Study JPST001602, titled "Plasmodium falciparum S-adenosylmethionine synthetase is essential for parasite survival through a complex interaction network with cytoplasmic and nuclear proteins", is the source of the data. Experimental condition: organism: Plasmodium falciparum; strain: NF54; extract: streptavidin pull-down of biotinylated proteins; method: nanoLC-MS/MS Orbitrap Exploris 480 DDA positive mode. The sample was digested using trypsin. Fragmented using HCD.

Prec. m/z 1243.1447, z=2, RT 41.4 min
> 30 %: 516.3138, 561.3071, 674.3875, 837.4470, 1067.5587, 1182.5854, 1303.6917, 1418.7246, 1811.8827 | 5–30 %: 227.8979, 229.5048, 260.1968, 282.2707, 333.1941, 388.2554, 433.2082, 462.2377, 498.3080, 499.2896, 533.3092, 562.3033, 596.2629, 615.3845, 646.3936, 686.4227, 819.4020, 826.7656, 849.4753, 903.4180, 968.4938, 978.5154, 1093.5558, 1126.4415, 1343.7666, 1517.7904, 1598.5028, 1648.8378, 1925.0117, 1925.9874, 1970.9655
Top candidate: KGFEVIYMVDPIDEYAVQQLK
Reliability: 99%
Mods: none
Molecular formula: C115H177N25O34S
Monoisotopic mass: 2484.2610 Da
Explained intensity: 84%
Precursor neutral mass: 2484.275 Da
Matched peaks: [(260.1968, "y2"), (388.2554, "y3"), (516.3138, "y4"), (615.3845, "y5"), (686.4227, "y6"), (849.4753, "y7"), (978.5154, "y8"), (1093.5558, "y9"), (1303.6917, "y11"), (1418.7246, "y12"), (1517.7904, "y13"), (1648.8378, "y14"), (1811.8827, "y15"), (333.1941, "b3"), (462.2377, "b4"), (561.3071, "b5"), (674.3875, "b6"), (837.4470, "b7"), (968.4938, "b8"), (1067.5587, "b9"), (1182.5854, "b10"), (498.3080, "y4-H2O"), (499.2896, "y4-NH3"), (533.3092, "a5"), (646.3936, "a6"), (433.2082, "int. GFEV")]